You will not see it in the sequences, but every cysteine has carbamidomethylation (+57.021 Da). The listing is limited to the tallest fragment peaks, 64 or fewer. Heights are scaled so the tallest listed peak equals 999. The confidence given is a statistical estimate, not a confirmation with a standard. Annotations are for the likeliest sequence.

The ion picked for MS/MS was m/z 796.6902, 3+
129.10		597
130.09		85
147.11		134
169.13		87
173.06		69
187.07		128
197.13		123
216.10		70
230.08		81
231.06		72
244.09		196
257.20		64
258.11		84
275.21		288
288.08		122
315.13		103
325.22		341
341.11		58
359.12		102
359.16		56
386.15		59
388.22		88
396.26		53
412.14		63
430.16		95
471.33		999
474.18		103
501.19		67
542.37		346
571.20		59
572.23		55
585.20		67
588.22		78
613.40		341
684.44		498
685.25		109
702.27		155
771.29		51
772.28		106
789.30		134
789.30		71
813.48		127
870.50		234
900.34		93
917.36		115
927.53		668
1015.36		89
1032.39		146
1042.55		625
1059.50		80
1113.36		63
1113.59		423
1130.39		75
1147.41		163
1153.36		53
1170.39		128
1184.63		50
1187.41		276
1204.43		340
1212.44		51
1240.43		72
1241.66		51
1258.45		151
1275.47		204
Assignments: 147.11 (y1 +K) | 275.21 (y2 +K) | 471.33 (y4 +PV) | 542.37 (y5 +A) | 613.40 (y6 +A) | 684.44 (y7 +A) | 813.48 (y8 +E) | 870.50 (y9 +G) | 927.53 (y10 +G) | 1042.55 (y11 +D) | 1113.59 (y12 +A) | 1184.63 (y13 +A) | 359.16 (b3 +KDD) | 474.18 (b4 +D) | 588.22 (b5 +N) | 702.27 (b6 +N) | 789.30 (b7 +S) | 917.36 (b8 +Q) | 1032.39 (b9 +D) | 1147.41 (b10 +D) | 1204.43 (b11 +G) | 1275.47 (b12 +A) | 129.10 (y1-H2O) | 130.09 (y1-NH3) | 257.20 (y2-H2O) | 571.20 (b5-NH3) | 685.25 (b6-NH3) | 771.29 (b7-H2O) | 772.28 (b7-NH3) | 386.15 (b7-H2O²⁺) | 900.34 (b8-NH3) | 1015.36 (b9-NH3) | 1130.39 (b10-NH3) | 1187.41 (b11-NH3) | 1258.45 (b12-NH3) | 169.13 (internal PV-CO) | 173.06 (internal DG) | 187.07 (internal AD) | 197.13 (internal PV) | 216.10 (internal SQ) | 230.08 (internal DN) | 231.06 (internal DD) | 244.09 (internal QD) | 258.11 (internal AAD) | 288.08 (internal DDG) | 315.13 (internal DGAA) | 325.22 (internal PVK) | 359.12 (internal QDD) | 396.26 (internal APVK)
Proposed peptide: KDDDNNSQDDGAADGGEAAAPVKK, very high
PTMs: none
Formula: C94H150N30O43
Theoretical neutral mass: 2387.0473 Da
Bond coverage: 20 of 23
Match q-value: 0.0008
Organism: Spodoptera frugiperda
Order not shown by the fragments: K1-D3, P21-V22

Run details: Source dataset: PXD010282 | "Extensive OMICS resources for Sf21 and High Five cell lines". The study's record names Spodoptera frugiperda and Trichoplusia ni. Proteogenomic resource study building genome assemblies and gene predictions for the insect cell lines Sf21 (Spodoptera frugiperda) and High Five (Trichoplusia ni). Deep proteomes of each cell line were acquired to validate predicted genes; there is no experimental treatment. The sample: strain: Sf21; material: cells; extract: tryptic peptides, high pH reversed-phase prefractionated; method: MaxQuant Andromeda peak list, HCD FTMS. Peptides were generated by digestion with trypsin. These are deconvoluted peaks, so an ion of higher charge, the precursor included, can appear at its 1+ m/z.